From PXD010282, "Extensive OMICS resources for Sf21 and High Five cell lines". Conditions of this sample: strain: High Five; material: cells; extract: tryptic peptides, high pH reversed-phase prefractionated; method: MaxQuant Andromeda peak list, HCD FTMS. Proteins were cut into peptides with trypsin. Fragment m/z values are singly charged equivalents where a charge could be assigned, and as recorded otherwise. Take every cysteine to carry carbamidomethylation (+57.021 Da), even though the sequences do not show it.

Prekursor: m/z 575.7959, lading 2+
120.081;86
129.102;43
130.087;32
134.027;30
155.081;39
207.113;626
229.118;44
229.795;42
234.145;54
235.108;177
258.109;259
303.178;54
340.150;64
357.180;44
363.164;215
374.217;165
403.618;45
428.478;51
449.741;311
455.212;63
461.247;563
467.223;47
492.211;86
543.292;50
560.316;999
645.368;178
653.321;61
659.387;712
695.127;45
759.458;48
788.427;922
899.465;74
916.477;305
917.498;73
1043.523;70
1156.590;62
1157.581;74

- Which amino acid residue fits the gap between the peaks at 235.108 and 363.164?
  Gap: 128.056 | Match: glutamine (Q) | Residue mass: 128.059

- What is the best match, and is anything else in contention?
  SFQEVVSAAGR
Probability correct: 99%

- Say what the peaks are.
  303.178 → y3
374.217 → y4
461.247 → y5
560.316 → y6
659.387 → y7
788.427 → y8
916.477 → y9
235.108 → b2
363.164 → b3
492.211 → b4
543.292 → y6-NH3
899.465 → y9-NH3
449.741 → y9-H2O++
207.113 → a2
229.118 → int. EV
258.109 → int. QE
357.180 → int. QEV
120.081 → imm. F

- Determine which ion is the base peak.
  The ion y6 accounts for m/z 560.316: the last 6 residues (VSAAGR), charge 1+.

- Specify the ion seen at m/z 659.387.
  The ion y7 gives the peak at m/z 659.387; it corresponds to the last 7 residues (VVSAAGR), charge 1+.

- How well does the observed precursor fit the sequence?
  The expected m/z is 575.7962, making the error -0.5 ppm.

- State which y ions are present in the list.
  y3, y4, y5, y6, y7, y8 and y9.